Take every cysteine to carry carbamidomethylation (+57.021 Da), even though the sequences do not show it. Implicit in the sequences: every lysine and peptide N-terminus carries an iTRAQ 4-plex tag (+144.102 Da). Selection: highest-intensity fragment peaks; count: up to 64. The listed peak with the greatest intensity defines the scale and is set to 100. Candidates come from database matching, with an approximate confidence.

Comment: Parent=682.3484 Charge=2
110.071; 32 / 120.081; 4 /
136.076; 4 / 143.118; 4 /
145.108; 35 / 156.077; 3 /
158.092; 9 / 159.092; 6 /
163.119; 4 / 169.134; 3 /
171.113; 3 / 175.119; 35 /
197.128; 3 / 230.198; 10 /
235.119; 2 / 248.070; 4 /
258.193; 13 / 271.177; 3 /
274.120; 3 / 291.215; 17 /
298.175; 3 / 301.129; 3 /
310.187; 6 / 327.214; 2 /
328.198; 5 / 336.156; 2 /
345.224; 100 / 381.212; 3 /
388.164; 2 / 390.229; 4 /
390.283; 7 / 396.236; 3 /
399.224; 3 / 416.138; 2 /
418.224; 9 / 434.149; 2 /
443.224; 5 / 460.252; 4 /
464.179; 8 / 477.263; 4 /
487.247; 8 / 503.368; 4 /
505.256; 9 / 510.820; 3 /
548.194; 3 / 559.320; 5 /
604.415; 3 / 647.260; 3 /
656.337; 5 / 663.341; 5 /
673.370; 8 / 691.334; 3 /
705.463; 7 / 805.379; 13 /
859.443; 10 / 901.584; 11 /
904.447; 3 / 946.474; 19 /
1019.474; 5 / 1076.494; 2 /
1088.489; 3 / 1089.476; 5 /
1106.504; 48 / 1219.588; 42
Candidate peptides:
- ICSWNVDGLR: secure
Elemental formula: C56[13C]3H94N17[15N]O17S
Theoretical neutral mass: 1362.6836 Da
Explained intensity: 69%
From protein: DNA repair nuclease/redox regulator APEX1 (Apex1, P28352)
Residues: 63-72
Protein's organism: Mus musculus
Residues whose order the peaks leave open: none
Fragment assignments: y1 175.12; y3 345.22; y4 460.25; y5 559.32; y7 859.44; y8 946.47; y9 1106.50; b1 258.19; b2 418.22; b3 505.26; b4 691.33; b5 805.38; b6 904.45; b7 1019.47; b8 1076.49; y1-NH3 158.09; y2-NH3 271.18; y3-H2O 327.21; y3-NH3 328.20; y4-NH3 443.22; y6-NH3 656.34; y9-H2O 1088.49; y9-NH3 1089.48; b3-H2O 487.25; a1 230.20; a2 390.23; a3 477.26; a4 663.34; internal GL-CO 143.12; internal GL 171.11; internal CS 248.07; internal SW 274.12; internal WN 301.13; internal SWN 388.16; internal CSW-H2O 416.14; internal CSW 434.15; internal CSWN 548.19; Imm-W 159.09; whole tag 145.11

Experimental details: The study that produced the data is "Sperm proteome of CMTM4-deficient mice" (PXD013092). Sample: Mus musculus. Experimental condition: material: sperm; itraq mix: Cmtm4 knockout and wild type. Digestion: trypsin. The peptides were measured on Q Exactive.